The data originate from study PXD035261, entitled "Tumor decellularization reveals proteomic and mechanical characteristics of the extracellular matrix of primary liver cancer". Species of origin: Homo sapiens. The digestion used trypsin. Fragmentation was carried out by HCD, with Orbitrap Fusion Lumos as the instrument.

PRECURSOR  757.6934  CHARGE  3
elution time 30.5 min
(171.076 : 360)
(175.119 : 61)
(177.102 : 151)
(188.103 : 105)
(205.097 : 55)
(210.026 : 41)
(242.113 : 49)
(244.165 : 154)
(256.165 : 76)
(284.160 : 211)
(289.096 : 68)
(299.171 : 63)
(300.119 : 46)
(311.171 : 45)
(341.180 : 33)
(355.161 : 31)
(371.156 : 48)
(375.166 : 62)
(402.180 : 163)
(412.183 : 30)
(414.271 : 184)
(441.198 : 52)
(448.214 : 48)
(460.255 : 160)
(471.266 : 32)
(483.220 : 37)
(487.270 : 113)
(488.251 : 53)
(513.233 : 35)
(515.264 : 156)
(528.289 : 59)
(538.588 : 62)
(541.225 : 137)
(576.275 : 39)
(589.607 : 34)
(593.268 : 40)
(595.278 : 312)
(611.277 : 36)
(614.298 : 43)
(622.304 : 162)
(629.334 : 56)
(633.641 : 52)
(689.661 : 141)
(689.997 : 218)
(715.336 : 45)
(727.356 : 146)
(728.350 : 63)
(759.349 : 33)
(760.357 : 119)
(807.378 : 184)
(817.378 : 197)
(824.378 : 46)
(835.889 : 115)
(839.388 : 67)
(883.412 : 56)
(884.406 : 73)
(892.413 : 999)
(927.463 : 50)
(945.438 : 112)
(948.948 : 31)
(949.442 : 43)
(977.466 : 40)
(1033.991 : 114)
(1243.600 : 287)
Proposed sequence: GFP[+15.9949]GLP[+15.9949]GPSGEP[+15.9949]GKQGPSGASGER
Est. probability: 75%
Peak annotations: 892.413: y19++, 171.076: internal-P[+15.9949]G, 1243.600: y13, 689.997: y22+++ 13C, 284.160: internal-P[+15.9949]GL, 817.378: y9, 807.378: y17++, 622.304: y13++, 460.255: a5, 177.102: a2, 689.661: y22+++, 541.225: internal-P[+15.9949]GPSGE, 760.357: y8, 835.889: y18++, 1033.991: y22++, 945.438: y10, 839.388: b18-H2O++, 299.171: internal-P[+15.9949]GK, 375.166: b4, 175.119: y1, 883.412: y19-H2O++, 205.097: b2, 488.251: b5, 242.113: internal-GPS, 448.214: y4, 371.156: internal-PSGE, 300.119: internal-GEP[+15.9949], 715.336: y15++, 949.442: y20++ 13C, 977.466: y21++, 576.275: y6, 341.180: internal-GLP[+15.9949]G, 948.948: y20++, 355.161: internal-P[+15.9949]GPS, 412.183: internal-P[+15.9949]GPSG